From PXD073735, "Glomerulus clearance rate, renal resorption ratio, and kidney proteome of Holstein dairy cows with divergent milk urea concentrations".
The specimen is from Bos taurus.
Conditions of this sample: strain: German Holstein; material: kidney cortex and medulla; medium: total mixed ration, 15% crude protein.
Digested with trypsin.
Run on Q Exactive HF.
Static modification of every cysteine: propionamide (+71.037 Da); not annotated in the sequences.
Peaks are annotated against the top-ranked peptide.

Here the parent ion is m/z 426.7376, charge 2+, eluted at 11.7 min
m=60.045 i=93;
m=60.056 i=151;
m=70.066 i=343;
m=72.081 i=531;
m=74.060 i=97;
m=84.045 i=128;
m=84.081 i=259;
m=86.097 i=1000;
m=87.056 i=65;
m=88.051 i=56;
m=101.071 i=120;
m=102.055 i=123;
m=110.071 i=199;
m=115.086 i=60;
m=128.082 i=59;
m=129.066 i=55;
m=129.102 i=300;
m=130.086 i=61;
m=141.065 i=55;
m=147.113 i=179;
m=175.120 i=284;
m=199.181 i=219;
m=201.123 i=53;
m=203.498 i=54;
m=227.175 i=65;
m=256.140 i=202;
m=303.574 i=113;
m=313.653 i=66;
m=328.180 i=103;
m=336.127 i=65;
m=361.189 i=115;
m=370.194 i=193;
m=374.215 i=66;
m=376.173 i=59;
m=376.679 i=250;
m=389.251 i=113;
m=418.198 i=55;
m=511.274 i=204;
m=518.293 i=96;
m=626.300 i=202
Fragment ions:
imm Q-NH3	84.045
imm L/I	86.097
imm Q	101.071
imm H	110.071
y1	175.120
a2	199.181
b2	227.175
y4++	256.140
y5++	313.653
y6-H2O++	361.189
y6++	370.194
y3	374.215
y4	511.274
y5	626.300
Call: ILDHAQR, probability 95%
PTMs: none | Formula: C36H61N13O11 | Calculated monoisotopic mass: 851.4613 Da | Error: -0.8 ppm | Matched intensity: 47% | Backbone bonds with an ion: 5 of 6 | Protein: Signal transducer and activator of transcription (STAT1, A0A3Q1ME65) | Residues: 183-189 | Species: Bos taurus | Observed mass: 851.461 Da | Order not shown by the fragments: A5-Q6